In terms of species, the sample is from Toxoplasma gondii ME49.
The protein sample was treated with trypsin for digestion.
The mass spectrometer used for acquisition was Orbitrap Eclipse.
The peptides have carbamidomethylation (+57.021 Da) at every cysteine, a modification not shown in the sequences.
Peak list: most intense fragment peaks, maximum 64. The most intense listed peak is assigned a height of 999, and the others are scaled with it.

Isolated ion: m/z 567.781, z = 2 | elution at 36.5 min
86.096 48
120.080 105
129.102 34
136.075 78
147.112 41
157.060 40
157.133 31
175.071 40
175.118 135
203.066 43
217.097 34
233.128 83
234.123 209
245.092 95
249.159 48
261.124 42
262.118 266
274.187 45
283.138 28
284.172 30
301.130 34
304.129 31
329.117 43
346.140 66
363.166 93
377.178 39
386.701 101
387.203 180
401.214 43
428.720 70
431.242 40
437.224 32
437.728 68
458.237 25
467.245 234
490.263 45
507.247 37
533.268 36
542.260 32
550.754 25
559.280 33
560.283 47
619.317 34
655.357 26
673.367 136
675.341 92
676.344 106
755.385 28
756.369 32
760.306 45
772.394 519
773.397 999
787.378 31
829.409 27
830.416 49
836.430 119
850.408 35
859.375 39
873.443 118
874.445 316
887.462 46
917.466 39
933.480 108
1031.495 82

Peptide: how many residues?
Residues: 10.

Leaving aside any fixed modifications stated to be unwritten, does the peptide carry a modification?
No, nothing to report.

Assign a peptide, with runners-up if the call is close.
NFTPGQLSDR
Conf.: firm

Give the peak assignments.
imm L/I 86.096, imm F 120.080, y1 175.118, a2 234.123, b2-17 245.092, b2 262.118, int(PGQ) 283.138, b3-17 346.140, b3 363.166, y3 377.178, y7(2+) 386.701, y8(2+) 437.224, y4 490.263, y6 675.341, y7 772.394, y8 873.443

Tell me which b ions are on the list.
b2 and b3.

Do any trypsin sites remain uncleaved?
It has none.